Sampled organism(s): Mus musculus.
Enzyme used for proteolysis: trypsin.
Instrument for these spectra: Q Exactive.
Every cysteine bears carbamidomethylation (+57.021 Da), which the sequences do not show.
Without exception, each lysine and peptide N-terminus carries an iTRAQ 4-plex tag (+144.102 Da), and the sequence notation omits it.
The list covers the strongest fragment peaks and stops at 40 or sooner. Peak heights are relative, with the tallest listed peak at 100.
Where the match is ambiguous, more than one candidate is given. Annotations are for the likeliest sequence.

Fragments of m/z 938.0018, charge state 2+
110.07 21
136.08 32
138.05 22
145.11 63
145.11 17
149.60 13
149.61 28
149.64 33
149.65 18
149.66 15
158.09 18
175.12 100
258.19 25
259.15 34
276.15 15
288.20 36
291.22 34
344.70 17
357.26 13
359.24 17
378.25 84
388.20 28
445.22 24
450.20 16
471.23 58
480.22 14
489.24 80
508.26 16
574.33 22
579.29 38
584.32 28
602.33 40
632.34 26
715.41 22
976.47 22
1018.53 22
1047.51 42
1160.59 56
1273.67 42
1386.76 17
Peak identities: 175.12 y1 +R, 288.20 y2 +L, 632.34 y5 +NTE, 976.47 y8 +NTE, 1047.51 y9 +A, 1160.59 y10 +L, 1273.67 y11 +I, 1386.76 y12 +I, 259.15 b1 +N, 388.20 b2 +E, 489.24 b3 +T, 602.33 b4 +I, 715.41 b5 +I, 158.09 y1-NH3, 480.22 y8-NH3^2, 471.23 b3-H2O, 584.32 b4-H2O, 574.33 a4, 145.11 intact tag
Top hit: NETIILANTENTELR (confidence 99%)
Molecular formula: C76[13C]3H135N22[15N]O29
Monoisotopic mass: 1873.9867 Da
Intensity explained: 59%
Bond coverage: 10 of 14
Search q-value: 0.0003
Taxon: Mus musculus
Measured neutral mass: 1873.989 Da
Order taken from the database: N8-E10, N11-E13